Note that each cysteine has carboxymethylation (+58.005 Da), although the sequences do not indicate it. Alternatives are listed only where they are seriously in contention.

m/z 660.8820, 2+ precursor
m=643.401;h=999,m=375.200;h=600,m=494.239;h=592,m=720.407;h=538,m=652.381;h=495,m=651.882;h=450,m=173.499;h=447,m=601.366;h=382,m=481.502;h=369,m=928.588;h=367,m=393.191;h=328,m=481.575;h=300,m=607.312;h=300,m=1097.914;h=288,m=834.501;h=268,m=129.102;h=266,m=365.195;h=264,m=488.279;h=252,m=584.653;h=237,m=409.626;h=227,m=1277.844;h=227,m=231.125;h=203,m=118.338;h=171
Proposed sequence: [+27.9949]-NLHTLILINNK (confidence 65%)
Neutral mass: 1319.749 Da
Interpreted peaks:
375.200,y3
488.279,y4
601.366,y5
928.588,y8
393.191,b3
494.239,b4
607.312,b5
720.407,b6
129.102,y1-H2O
365.195,a3
651.882,prec-H2O^2+
652.381,prec-NH3^2+

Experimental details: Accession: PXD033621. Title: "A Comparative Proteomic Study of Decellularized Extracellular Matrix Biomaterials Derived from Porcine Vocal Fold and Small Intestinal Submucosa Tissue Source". The sample is from Sus scrofa. The sample: material: vocal fold; treatment: decellularized. Proteins were cut into peptides with trypsin. The spectra were recorded on Orbitrap Fusion.